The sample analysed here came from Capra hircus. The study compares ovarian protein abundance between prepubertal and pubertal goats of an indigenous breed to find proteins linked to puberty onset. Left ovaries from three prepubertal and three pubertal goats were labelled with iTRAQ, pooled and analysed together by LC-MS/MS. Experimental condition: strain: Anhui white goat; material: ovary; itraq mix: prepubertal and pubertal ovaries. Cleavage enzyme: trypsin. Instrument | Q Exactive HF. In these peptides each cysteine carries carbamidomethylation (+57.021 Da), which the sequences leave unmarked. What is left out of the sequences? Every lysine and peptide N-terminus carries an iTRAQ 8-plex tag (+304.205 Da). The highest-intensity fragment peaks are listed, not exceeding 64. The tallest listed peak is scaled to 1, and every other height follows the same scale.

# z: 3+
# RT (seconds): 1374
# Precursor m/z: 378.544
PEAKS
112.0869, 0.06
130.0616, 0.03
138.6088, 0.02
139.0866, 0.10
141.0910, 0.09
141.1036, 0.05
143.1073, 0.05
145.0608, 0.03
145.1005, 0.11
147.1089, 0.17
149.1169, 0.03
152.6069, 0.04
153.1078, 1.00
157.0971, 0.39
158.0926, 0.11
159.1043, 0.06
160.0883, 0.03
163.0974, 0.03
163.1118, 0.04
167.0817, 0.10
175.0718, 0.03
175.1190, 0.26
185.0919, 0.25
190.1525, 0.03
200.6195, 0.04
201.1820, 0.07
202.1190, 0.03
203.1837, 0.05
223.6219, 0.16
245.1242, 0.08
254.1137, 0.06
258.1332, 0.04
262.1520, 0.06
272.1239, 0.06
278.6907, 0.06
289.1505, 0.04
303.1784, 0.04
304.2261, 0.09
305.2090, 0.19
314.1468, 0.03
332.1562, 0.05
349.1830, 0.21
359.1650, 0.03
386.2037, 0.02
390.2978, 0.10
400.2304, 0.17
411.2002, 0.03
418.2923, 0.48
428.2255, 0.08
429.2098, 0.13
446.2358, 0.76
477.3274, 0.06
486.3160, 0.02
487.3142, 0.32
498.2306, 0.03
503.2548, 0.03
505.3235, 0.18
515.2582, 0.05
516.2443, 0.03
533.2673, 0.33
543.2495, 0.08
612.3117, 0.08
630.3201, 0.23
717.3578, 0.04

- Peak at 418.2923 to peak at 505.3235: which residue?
  The gap amounts to 87.0312; the matching residue is serine (S) at residue mass 87.0320.

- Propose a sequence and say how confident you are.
  ISGGDPAGR
Confidence: 0.99

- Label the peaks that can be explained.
  - 112.0869: Imm-R-NH3
- 158.0926: y1-NH3
- 175.1190: y1
- 200.6195: y4^2+
- 258.1332: y5^2+
- 303.1784: y3
- 390.2978: a1
- 400.2304: y4
- 418.2923: b1
- 477.3274: a2
- 487.3142: b2-H2O
- 498.2306: y5-NH3
- 505.3235: b2
- 515.2582: y5
Likely co-fragmented peptide: LSPSPSSR (3+), giving y2 262.1520, y3 349.1830, y4 446.2358, y5 533.2673, y6 630.3201, y7 717.3578